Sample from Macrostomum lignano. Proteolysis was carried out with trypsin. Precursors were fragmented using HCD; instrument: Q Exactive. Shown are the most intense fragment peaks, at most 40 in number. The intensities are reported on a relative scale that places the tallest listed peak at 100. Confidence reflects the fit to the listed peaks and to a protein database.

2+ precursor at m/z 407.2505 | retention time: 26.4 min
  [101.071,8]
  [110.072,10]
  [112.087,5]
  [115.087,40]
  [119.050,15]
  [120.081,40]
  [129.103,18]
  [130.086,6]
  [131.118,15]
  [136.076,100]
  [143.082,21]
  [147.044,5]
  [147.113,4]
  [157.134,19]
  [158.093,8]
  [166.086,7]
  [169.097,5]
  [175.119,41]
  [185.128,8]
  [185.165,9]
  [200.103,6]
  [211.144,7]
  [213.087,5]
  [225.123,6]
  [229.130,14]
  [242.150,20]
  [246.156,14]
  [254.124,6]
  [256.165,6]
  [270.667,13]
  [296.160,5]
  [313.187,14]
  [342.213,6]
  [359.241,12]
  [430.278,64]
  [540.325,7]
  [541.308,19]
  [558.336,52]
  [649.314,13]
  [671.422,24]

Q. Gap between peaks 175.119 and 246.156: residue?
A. The gap amounts to 71.037; the matching residue is alanine (A) at residue mass 71.037.

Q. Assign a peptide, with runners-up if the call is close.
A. {"AALQALAR": 0.99}

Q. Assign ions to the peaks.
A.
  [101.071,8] imm Q
  [110.072,10] none
  [112.087,5] imm R-NH3
  [115.087,40] a2
  [119.050,15] none
  [120.081,40] none
  [129.103,18] none
  [130.086,6] none
  [131.118,15] none
  [136.076,100] none
  [143.082,21] b2
  [147.044,5] none
  [147.113,4] none
  [157.134,19] int AL-CO
  [158.093,8] y1-NH3
  [166.086,7] none
  [169.097,5] none
  [175.119,41] y1
  [185.128,8] int AL
  [185.165,9] none
  [200.103,6] int QA
  [211.144,7] none
  [213.087,5] none
  [225.123,6] none
  [229.130,14] y2-NH3
  [242.150,20] int LQ
  [246.156,14] y2
  [254.124,6] none
  [256.165,6] b3
  [270.667,13] none
  [296.160,5] none
  [313.187,14] int ALQ
  [342.213,6] y3-NH3
  [359.241,12] y3
  [430.278,64] y4
  [540.325,7] none
  [541.308,19] y5-NH3
  [558.336,52] y5
  [649.314,13] none
  [671.422,24] y6

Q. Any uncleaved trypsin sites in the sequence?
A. No missed sites.